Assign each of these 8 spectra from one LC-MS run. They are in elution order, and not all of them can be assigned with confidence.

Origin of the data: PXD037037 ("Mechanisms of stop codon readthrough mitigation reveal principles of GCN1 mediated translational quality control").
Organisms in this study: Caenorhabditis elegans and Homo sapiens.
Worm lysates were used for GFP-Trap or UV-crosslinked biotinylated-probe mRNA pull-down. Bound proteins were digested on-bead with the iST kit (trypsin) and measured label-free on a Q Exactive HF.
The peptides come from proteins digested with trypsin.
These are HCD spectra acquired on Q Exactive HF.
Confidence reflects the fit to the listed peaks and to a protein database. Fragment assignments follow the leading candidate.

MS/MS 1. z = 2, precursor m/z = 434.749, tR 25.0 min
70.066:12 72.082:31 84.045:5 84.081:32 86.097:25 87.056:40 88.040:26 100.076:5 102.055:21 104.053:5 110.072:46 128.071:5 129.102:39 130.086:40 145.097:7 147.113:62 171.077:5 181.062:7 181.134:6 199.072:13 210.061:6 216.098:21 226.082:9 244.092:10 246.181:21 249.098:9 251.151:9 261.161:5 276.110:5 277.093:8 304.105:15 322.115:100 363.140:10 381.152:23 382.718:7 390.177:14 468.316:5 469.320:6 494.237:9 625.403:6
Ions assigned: nothing assigned
Top candidate: no peptide assigned

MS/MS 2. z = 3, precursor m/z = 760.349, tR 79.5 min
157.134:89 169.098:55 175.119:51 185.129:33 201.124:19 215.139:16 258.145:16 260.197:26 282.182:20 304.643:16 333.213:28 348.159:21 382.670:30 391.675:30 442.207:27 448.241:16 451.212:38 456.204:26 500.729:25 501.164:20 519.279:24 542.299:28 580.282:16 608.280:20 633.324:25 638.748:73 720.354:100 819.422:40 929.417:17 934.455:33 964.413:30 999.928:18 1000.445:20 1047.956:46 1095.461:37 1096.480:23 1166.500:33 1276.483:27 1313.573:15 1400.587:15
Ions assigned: nothing assigned
Top candidate: no confident match

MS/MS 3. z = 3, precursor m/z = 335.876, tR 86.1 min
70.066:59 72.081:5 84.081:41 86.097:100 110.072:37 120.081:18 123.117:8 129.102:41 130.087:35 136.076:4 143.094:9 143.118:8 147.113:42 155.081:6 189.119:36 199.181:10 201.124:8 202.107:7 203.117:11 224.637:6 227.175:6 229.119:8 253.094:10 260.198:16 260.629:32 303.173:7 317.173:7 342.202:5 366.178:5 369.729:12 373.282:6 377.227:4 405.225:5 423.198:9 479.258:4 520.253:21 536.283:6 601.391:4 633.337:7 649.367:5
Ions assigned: 86.097: imm(L/I), 70.066: imm(P), 147.113: y1, 84.081: imm(K-17), 129.102: y1-18, 110.072: imm(H), 130.087: y1-17, 260.629: b5^2, 520.253: b5, 260.198: y2, 369.729: y6^2, 203.117: b4^2, 253.094: internal HD, 199.181: internal IL-28, 423.198: internal GLHD, 229.119: internal DI, 201.124: internal DI-28, 633.337: b6, 317.173: b6^2, 373.282: y3, 155.081: b2, 227.175: internal IL, 366.178: internal LHD, 342.202: internal DIL, 405.225: b4, 377.227: a4, 601.391: y5
Top candidate: PGLHDILLK, very high
Bond coverage: 7 of 8; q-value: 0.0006; Protein: EGF-like domain-containing protein (CELE_Y51F10.3, Q8WTJ9); Position in protein: 41-49; Taxon: Caenorhabditis elegans

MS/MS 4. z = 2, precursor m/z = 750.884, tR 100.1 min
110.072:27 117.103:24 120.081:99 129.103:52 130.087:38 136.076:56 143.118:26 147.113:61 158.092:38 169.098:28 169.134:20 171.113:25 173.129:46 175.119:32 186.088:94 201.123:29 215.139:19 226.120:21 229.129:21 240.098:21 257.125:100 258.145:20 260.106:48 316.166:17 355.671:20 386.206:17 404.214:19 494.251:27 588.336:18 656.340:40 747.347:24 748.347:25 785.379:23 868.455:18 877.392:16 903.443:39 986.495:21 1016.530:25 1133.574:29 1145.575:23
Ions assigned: 257.125: b3, 186.088: b2, 147.113: y1, 129.103: y1-18, 903.443: y8, 130.087: y1-17, 158.092: a2, 1016.530: y9, 1145.575: y10, 240.098: b3-17, 229.129: a3, 258.145: y2-17, 404.214: y3, 588.336: y5, 386.206: y3-18
Top candidate: NAAVEIGEEALEQK, very high
Bond coverage: 8 of 13; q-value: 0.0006; Protein: CSD domain-containing protein (cey-2, P91306); Position in protein: 6-19; Taxon: Caenorhabditis elegans

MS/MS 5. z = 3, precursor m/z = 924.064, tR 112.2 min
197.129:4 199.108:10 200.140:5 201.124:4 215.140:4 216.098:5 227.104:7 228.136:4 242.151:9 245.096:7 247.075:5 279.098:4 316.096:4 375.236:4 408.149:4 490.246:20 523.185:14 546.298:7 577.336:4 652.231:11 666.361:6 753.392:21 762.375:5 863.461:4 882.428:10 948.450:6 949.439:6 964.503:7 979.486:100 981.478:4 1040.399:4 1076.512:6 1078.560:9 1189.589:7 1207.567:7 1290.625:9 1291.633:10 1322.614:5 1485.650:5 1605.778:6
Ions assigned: 979.486: y9, 753.392: y7, 490.246: y9^2, 523.185: internal PM[+15.9949]YD, 652.231: internal PM[+15.9949]YDE, 199.108: internal PT, 882.428: y8, 1078.560: y10, 227.104: internal PE, 1189.589: y11-18, 245.096: internal PM[+15.9949], 666.361: y6, 1322.614: y12, 247.075: b2, 279.098: internal YD, 197.129: internal VP, 316.096: b3-18, 1040.399: b10
Top candidate: MDSSPTSYGNPM[+15.9949]YDEVPESSTGFVR selected as M+1, moderate; alternatively MDSSPTSYGNP[+15.9949]MYDEVPESSTGFVR selected as M+1, very low

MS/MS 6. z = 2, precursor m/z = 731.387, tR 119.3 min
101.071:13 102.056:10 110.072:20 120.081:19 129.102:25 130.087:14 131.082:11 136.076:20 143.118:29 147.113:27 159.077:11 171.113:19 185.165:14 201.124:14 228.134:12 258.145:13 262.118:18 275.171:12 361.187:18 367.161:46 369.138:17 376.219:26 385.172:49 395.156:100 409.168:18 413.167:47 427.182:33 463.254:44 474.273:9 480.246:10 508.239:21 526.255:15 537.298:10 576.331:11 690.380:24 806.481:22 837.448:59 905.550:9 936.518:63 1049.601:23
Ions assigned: 395.156: b4-18, 936.518: y8, 837.448: y7, 385.172: a4, 413.167: b4, 463.254: y4, 427.182: internal N[-17.0265]DTI, 147.113: y1, 376.219: y3, 129.102: y1-18, 690.380: y6, 1049.601: y9, 508.239: b5-18, 120.081: imm(F), 361.187: internal VFN, 262.118: internal FN, 526.255: b5, 201.124: internal IS, 130.087: y1-17, 101.071: imm(Q), 258.145: y2-17, 228.134: internal NI, 275.171: y2, 576.331: y5, 474.273: internal IVFN
Top candidate: VN[-17.0265]DTIVFNISTQK, moderate

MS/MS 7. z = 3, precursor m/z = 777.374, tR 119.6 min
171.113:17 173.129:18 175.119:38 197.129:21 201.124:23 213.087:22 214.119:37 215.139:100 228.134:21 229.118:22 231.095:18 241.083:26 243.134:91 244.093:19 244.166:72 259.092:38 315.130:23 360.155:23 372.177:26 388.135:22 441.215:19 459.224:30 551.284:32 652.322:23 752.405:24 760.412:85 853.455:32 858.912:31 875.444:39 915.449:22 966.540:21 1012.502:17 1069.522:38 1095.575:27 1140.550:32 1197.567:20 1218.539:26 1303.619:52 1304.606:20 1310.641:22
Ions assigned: 215.139: a2, 243.134: b2, 760.412: y6, 1303.619: y11, 875.444: y7, 259.092: internal EE, 1069.522: y9, 1140.550: y10, 858.912: y16^2, 372.177: b3, 241.083: internal EE-18, 315.130: internal GADA, 652.322: y11^2, 229.118: y2-17, 388.135: internal EEE, 915.449: y17^2, 228.134: y2-18, 244.093: internal GAD, 171.113: internal LG, 1012.502: y8
Top candidate: IEEELGADAVYAGHN[+0.9840]FRNPQV, high
Bond coverage: 10 of 20; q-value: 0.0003; Protein: Enolase (enol-1, Q27527); Position in protein: 414-434; Taxon: Caenorhabditis elegans

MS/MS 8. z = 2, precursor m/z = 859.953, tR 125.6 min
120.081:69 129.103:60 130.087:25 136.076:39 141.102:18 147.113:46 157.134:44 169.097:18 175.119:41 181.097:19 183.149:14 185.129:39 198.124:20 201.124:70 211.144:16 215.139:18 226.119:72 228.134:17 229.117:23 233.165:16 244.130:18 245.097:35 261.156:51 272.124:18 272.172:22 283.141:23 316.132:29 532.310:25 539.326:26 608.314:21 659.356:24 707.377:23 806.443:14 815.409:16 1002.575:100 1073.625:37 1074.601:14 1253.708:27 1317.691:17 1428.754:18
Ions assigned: 1002.575: y9, 120.081: imm(F), 157.134: a2, 175.119: y1, 185.129: b2, 1073.625: y10, 316.132: internal PM[+15.9949]A, 1253.708: y12-64, 659.356: y12^2, 707.377: y6, 608.314: y5, 1317.691: y12, 815.409: y15-17^2, 806.443: y7
Top candidate: ALESPM[+15.9949]APVVVFATNR selected as M+1, high; alternatively ALESP[+15.9949]MAPVVVFATNR selected as M+1, very low
Bond coverage: 8 of 15; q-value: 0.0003; Protein: RuvB-like 1 (ruvb-1, O17607); Position in protein: 337-352; Taxon: Caenorhabditis elegans